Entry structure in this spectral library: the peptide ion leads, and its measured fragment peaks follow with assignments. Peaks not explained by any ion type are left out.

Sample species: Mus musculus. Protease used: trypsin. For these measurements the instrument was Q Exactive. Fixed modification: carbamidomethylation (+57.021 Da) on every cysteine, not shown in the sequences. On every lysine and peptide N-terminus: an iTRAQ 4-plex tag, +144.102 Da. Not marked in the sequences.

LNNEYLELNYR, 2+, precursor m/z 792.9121
136.0760 (0.48) "immonium Y", 145.1090 (0.85) "cleaved tag", 158.0930 (0.16) "y1-NH3", 175.1190 (0.80) "y1", 230.1980 (0.22) "a1", 258.1930 (0.37) "b1"
321.1560 (0.19) "y2-NH3", 338.1820 (0.16) "y2", 358.1360 (0.15) "internal NNE", 372.2370 (0.15) "b2", 435.1990 (0.23) "y3-NH3", 452.2240 (0.15) "y3"
458.2840 (0.13) "a3", 486.2790 (0.28) "b3", 547.3010 (0.22) "y4-H2O", 565.3100 (1.00) "y4", 587.3270 (0.19) "a4", 615.3220 (0.54) "b4"
694.3510 (0.22) "y5", 778.3870 (0.40) "b5", 807.4360 (0.29) "y6", 891.4720 (0.17) "b6", 970.5000 (0.60) "y7", 1020.5130 (0.17) "b7"
1081.5310 (0.15) "y8-H2O", 1099.5420 (0.21) "y8", 1196.5540 (0.14) "y9-NH3", 1213.5840 (0.27) "y9", 1310.6030 (0.22) "y10-NH3", 1327.6260 (0.66) "y10"
Chance of being right: 0.99

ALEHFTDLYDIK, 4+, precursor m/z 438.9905
110.0710 (0.15) "immonium H", 120.0810 (0.35) "immonium F", 136.0760 (0.90) "immonium Y", 145.1080 (0.10) "cleaved tag", 291.2150 (1.00) "y1", 298.1700 (0.37) "b4^2+"
329.2310 (0.05) "b2", 346.1390 (0.05) "internal FTD-H2O", 364.1510 (0.04) "internal FTD", 371.7040 (0.13) "b5^2+", 404.2990 (0.44) "y2", 413.2220 (0.15) "b6-H2O^2+"
422.2270 (0.12) "b6^2+", 458.2730 (0.35) "b3", 470.7360 (0.22) "b7-H2O^2+", 479.7410 (0.78) "b7^2+", 519.3250 (0.19) "y3", 567.3380 (0.13) "a4"
595.3320 (0.31) "b4", 958.4780 (0.05) "b7"
Chance of being right: 0.99